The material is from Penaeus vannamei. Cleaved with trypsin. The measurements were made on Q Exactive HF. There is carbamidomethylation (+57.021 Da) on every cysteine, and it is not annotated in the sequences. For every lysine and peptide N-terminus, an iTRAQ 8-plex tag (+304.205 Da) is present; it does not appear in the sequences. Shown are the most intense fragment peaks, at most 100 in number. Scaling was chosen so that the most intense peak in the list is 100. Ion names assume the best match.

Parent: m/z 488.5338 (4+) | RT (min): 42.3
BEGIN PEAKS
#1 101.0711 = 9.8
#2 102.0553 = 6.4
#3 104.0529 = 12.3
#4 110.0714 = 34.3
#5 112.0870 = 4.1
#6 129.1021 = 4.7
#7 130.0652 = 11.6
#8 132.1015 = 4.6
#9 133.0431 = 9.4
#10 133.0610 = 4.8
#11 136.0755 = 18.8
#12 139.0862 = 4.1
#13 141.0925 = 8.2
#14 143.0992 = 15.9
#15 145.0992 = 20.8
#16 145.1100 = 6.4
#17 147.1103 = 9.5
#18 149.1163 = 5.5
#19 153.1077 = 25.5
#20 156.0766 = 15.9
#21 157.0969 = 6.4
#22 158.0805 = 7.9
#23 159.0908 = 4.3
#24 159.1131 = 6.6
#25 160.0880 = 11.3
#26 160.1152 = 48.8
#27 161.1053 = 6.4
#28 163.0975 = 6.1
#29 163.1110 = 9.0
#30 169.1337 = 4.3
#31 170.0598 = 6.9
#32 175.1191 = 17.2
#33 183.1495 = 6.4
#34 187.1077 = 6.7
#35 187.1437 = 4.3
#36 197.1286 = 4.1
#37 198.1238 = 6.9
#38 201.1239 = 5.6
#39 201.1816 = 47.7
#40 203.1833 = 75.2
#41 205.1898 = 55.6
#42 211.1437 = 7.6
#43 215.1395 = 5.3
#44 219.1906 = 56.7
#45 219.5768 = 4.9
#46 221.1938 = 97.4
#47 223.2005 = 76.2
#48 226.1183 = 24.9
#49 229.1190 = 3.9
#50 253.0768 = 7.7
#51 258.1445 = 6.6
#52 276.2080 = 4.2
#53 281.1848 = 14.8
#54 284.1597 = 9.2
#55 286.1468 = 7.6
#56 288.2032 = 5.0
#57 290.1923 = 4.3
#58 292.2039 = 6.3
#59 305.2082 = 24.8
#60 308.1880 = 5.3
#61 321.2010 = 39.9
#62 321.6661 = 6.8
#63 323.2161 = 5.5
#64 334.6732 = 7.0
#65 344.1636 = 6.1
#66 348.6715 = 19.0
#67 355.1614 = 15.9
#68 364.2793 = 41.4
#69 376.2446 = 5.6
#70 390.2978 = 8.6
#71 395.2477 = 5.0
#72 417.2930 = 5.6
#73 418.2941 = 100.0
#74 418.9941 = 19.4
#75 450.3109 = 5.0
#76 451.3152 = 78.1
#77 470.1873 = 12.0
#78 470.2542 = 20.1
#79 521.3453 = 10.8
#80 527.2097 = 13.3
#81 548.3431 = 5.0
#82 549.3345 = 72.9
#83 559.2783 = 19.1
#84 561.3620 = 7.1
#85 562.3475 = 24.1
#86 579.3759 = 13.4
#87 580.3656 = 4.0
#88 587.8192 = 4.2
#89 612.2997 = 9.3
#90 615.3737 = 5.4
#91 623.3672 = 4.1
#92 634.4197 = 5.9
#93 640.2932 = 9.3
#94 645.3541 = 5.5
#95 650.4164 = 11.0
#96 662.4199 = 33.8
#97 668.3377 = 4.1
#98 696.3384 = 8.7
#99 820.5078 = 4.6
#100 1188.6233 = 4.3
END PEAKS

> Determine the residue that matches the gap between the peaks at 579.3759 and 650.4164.
They sit 71.0405 apart, and that matches alanine (A) (residue mass 71.0371).

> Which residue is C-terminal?
That is lysine (K).

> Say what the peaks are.
y1 +K = 451.3152, y2 +Q = 579.3759, y2++ = 290.1923, y3 +A = 650.4164, y5 +GL = 820.5078, y9++ = 645.3541, b1 +L = 418.2941, b2 +M = 549.3345, b3 +L = 662.4199, b8 = 1188.6233, y2-H2O = 561.3620, y2-NH3 = 562.3475, y8-H2O++ = 587.8192, a1 = 390.2978, a2 = 521.3453, a3 = 634.4197, int(PQE) = 355.1614, int(PQED) = 470.1873, int(PQEDG) = 527.2097, int(PQEDGL) = 640.2932, immonium Q = 101.0711, immonium E = 102.0553, immonium M = 104.0529

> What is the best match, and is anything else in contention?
{"LMLPQEDGLAQK": "99%"}

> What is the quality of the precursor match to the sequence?
We calculate m/z 488.5340, so the error is -0.4 ppm.

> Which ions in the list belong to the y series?
y1, y2, y3, y5 and y9.

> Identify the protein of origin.
Putative basement membrane-specific heparan sulfate proteoglycan core protein isoform X11 (C7M84_005268, A0A3R7SUV3), residues 2233 to 2244.